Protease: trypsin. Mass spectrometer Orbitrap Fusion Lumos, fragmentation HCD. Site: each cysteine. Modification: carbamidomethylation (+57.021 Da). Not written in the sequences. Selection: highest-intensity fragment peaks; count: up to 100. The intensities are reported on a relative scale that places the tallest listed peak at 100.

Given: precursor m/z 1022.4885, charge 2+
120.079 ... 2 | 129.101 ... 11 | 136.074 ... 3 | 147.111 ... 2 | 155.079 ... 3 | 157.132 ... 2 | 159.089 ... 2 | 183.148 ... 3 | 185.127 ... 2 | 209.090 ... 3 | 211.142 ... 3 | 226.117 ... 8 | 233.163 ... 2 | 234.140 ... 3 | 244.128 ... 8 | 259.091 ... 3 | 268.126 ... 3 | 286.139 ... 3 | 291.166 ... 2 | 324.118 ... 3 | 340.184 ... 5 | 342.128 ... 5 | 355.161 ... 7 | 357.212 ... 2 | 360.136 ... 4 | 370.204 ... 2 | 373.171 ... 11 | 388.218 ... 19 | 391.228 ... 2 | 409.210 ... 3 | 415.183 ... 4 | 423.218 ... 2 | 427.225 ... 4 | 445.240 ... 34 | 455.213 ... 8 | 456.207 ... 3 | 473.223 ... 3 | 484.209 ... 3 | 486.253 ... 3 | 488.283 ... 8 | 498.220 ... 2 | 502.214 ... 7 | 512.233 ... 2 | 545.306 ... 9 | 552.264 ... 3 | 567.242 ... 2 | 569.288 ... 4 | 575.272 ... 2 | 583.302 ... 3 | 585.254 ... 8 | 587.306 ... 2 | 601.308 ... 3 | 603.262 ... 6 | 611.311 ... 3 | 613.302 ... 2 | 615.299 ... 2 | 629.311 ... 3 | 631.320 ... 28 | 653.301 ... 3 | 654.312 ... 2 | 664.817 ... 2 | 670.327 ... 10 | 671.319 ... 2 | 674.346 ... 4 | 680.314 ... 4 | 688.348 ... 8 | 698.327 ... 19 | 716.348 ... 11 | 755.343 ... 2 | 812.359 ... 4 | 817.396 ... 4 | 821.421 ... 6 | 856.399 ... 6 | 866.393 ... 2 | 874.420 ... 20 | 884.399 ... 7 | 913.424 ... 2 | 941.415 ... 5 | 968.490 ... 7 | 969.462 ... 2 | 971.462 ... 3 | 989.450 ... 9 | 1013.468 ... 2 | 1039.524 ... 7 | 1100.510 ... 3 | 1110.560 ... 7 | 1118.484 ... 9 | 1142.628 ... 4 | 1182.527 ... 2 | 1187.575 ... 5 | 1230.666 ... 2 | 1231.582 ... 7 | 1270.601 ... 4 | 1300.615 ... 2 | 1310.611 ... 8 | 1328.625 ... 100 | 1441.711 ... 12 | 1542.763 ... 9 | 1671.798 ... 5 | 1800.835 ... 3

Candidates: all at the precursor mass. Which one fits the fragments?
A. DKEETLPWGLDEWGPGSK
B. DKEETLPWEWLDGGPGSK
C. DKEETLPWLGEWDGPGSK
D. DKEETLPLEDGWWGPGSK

D; DKEETLPLEDGWWGPGSK. Matching the b and y ions to the spectrum gives 17 for A, 16 for B, 16 for C and 21 for D.

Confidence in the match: confident
Fragment assignments: y1 (147.111); y3 (291.166); y4 (388.218); y5 (445.240); y6 (631.320); y7 (817.396); y8 (874.420); y9 (989.450); y10 (1118.484); y11 (1231.582); y12 (1328.625); y12^2 (664.817); y13 (1441.711); y14 (1542.763); y15 (1671.798); y16 (1800.835); b2 (244.128); b3 (373.171); b4 (502.214); b5 (603.262); b6 (716.348); y1-H2O (129.101); y4-H2O (370.204); y5-H2O (427.225); y12-H2O (1310.611); b2-H2O (226.117); b3-H2O (355.161); b5-H2O (585.254); a6 (688.348); internal LP-CO (183.148); internal LP (211.142); internal EE (259.091); internal PLE (340.184); internal LEDG (415.183); internal PLED (455.213); internal EETL (473.223); internal PLEDG (512.233); W immonium (159.089)